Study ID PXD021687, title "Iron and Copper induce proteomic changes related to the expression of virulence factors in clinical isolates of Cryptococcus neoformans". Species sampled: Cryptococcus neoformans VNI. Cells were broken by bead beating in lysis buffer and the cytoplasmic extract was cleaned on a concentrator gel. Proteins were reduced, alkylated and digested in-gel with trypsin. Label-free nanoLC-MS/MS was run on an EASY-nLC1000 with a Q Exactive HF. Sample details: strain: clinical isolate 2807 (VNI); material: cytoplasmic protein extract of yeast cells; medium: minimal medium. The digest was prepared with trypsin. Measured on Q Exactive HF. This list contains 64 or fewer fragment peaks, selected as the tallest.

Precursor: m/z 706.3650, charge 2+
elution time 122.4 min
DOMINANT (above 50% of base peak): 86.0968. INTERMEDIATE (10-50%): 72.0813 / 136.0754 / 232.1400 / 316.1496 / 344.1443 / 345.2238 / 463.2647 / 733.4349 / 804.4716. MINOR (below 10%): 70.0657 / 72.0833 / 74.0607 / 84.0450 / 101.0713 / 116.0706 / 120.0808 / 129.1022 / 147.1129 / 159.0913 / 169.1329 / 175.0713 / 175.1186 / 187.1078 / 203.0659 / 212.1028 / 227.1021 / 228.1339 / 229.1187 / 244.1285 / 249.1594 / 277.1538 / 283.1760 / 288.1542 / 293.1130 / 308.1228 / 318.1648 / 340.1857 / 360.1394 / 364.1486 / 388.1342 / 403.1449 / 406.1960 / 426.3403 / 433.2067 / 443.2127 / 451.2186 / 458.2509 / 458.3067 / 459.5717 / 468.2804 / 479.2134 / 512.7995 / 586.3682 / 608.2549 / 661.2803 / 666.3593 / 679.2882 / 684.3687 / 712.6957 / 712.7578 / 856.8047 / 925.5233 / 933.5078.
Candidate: SDLYEAFQLLGR
How sure: 99%
Modifications: none; Monoisotopic mass: 1410.7143 Da; Precursor mass error: +0.8 ppm; Bonds covered: 10 of 11; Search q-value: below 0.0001; Protein match: Heterokaryon incompatibility protein HET-C (CNAG_03638, J9VIA8); Location: 212-223; Taxon: Cryptococcus neoformans; Neutral mass: 1410.715 Da; Order taken from the database: S1-D2
Peak annotations:
Imm-E-H2O: 84.0450
Imm-L/I: 86.0968
Imm-Q: 101.0713
Imm-F: 120.0808
Imm-Y: 136.0754
a2: 175.0713
y1: 175.1186
b2: 203.0659
internal DL: 229.1187
y2: 232.1400
internal LY-CO: 249.1594
internal LY: 277.1538
a3: 288.1542
internal YE: 293.1130
b3: 316.1496
y3: 345.2238
internal YEA: 364.1486
internal LYE: 406.1960
a4: 451.2186
y8-H2O^2: 458.2509
y4: 458.3067
b4: 479.2134
y5: 586.3682
b5: 608.2549
b6-H2O: 661.2803
b6: 679.2882
y6: 733.4349
y7: 804.4716
y8: 933.5078